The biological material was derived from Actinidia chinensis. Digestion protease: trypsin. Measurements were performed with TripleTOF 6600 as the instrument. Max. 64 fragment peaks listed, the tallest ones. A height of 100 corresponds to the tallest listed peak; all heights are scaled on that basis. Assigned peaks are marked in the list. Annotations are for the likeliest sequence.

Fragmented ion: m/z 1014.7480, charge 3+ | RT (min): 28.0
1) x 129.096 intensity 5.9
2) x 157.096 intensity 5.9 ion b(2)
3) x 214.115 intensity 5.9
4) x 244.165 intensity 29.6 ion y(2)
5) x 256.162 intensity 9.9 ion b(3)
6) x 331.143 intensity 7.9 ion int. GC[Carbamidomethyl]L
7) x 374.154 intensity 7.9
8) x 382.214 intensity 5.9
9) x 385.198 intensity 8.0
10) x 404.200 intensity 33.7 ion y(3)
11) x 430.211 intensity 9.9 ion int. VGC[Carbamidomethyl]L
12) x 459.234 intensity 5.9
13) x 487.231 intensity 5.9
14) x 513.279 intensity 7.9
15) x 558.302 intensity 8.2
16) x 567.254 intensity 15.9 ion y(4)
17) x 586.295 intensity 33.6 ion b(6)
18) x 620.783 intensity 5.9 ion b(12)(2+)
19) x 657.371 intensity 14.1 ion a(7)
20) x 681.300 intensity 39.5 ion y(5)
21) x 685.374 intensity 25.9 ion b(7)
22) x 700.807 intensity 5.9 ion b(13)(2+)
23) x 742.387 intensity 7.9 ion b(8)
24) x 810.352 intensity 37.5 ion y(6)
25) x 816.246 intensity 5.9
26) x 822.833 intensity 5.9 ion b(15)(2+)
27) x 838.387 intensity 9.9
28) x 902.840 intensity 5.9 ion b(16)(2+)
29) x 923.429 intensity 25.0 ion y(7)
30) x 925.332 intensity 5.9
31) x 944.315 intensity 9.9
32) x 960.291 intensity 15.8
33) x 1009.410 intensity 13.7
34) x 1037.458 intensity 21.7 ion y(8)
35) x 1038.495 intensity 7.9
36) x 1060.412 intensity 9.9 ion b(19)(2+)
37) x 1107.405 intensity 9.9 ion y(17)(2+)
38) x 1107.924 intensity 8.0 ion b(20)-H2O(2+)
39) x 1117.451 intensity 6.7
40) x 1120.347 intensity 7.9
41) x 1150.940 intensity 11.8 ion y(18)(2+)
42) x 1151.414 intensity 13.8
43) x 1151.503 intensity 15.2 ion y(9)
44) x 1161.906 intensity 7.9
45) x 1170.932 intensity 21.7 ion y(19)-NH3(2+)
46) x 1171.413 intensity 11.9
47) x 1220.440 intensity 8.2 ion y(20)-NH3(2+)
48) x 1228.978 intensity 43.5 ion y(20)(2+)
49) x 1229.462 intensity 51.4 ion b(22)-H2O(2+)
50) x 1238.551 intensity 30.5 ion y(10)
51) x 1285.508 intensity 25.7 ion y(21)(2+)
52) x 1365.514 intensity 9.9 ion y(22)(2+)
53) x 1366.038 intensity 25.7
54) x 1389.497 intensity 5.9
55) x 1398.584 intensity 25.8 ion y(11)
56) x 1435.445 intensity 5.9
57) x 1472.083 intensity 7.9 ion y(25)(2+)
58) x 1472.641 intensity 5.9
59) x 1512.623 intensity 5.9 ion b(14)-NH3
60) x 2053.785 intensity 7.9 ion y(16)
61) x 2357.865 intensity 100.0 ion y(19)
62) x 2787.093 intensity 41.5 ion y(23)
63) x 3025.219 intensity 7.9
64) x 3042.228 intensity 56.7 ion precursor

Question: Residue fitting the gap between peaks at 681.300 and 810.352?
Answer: Observed 129.052, residue mass 129.043, matched to glutamate (E).

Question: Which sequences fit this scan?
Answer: VGVGC[Carbamidomethyl]LVGSC[Carbamidomethyl]HNC[Carbamidomethyl]EDC[Carbamidomethyl]SNNLENYC[Carbamidomethyl]PK (firm)

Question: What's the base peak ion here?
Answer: The identity of the m/z 2357.865 peak is y(19): the last 19 residues (GSCHNCEDCSNNLENYCPK), charge 1+.

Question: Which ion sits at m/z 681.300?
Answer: The signal at m/z 681.300 is annotated y(5): the last 5 residues (NYCPK), charge 1+.

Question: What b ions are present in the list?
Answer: b2, b3, b6, b7, b8, b12, b13, b15, b16 and b19.